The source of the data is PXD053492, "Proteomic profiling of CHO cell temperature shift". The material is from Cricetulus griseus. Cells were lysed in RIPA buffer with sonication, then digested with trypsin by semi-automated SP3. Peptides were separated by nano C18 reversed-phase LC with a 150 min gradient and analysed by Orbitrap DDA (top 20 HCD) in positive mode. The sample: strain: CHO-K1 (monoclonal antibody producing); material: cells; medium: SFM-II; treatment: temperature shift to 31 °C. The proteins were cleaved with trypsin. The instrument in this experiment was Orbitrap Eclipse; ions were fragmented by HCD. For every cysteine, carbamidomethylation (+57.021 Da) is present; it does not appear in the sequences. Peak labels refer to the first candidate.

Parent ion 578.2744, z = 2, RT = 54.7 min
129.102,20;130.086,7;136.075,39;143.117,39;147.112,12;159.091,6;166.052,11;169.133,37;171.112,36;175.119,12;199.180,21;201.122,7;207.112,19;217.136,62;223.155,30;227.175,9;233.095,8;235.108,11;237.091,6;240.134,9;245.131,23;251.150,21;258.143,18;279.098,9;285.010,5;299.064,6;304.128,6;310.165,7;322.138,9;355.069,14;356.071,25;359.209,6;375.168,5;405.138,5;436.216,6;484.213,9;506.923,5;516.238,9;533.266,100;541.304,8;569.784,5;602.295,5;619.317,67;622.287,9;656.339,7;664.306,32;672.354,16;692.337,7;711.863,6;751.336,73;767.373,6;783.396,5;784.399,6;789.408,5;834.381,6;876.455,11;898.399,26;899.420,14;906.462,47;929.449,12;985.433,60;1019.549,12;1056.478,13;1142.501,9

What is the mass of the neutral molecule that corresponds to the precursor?
1154.534 Da, calculated as (m/z − 1.00728) × 2.

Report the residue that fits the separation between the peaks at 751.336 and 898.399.
Gap: 147.063 | Match: phenylalanine (F) | Residue mass: 147.068

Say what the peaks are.
143.117,a(2)
171.112,b(2)
175.119,y(1)
240.134,b(3)-H2O
258.143,b(3)
304.128,int(SFS-H2O)
322.138,int(SFS)
436.216,y(4)
484.213,y(9)-H2O^2+
516.238,y(5)-NH3
533.266,y(5)
664.306,y(6)
751.336,y(7)
898.399,y(8)
985.433,y(9)
1056.478,y(10)

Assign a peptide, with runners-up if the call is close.
VASFSMPSSSR
Probability correct: 0.99

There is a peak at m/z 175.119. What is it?
m/z 175.119 corresponds to y(1), i.e. the last residue (R), charge 1+.